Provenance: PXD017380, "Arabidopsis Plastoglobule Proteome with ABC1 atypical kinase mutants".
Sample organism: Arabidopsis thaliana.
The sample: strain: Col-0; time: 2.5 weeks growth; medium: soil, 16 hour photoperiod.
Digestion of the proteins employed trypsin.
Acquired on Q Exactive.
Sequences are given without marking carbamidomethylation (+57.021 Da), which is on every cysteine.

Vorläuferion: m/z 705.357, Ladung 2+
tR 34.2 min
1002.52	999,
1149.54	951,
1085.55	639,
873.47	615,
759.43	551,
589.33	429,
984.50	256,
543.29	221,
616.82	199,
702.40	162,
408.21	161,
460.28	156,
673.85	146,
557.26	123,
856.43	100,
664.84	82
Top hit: LFM[Oxidation]ENGIEELAK [99%]
Modifications: oxidation on M3
Chemical formula: C62H100N14O21S
Intensity explained: 84%
Bond coverage: 7 of 11
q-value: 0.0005
Order taken from the database: L1-F2, E9-K12
Assignments: 460.28 is y4, 589.33 is y5, 702.40 is y6, 759.43 is y7, 856.43 is y8-NH3, 873.47 is y8, 984.50 is y9-H2O, 1002.52 is y9, 1085.55 is y10-CH4SO, 1149.54 is y10